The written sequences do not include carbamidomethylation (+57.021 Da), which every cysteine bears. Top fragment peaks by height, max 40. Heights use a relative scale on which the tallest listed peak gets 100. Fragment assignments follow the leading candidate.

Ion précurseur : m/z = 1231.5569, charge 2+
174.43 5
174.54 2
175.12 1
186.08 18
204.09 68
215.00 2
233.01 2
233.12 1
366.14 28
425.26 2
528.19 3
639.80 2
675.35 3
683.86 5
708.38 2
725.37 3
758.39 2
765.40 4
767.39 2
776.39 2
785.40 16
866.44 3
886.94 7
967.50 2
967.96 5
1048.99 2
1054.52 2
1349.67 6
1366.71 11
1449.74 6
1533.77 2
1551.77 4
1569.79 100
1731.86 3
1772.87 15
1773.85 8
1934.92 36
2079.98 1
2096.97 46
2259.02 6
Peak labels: y1 +R = 175.12, y3 +HL = 425.26, y6 +PGE = 708.38, y7 +G = 765.40, y8 +T = 866.44, y9 +T = 967.50, y10 +S = 1054.52, HexNAc-H2O oxonium = 186.08, HexNAc oxonium = 204.09, HexHexNAc oxonium = 366.14, Hex2HexNAc oxonium = 528.19, Y0^2 = 683.86, Y1^2 = 785.40, Y2^2 = 886.94, Y3^2 = 967.96, Y4^2 = 1048.99, Y0 = 1366.71, Y1 = 1569.79, Y2 = 1772.87, Y3 = 1934.92, Y4 = 2096.97, Y5 = 2259.02
Peptide call: VVN(HexNAc3Hex3)STTGPGEHLR
Confidence in the match: probable
Mods: an N-glycan of composition HexNAc3Hex3 on N3 | Molecular formula: C99H164N22O50 | Monoisotopic mass: 2461.0967 Da | Protein: Thrombospondin-1 (Thbs1, P35441) | Protein positions: 1065-1077 | Stretches of unproven order: V1-N3, P8-E10, H11-L12

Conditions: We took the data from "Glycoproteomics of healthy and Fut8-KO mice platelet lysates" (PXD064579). organism=Mus musculus. Sample conditions: material: platelet lysate; extract: HILIC glycopeptide enrichment of tryptic peptides. Enzyme used for proteolysis: trypsin. The spectra come from Orbitrap Exploris 480, and fragmentation was by HCD.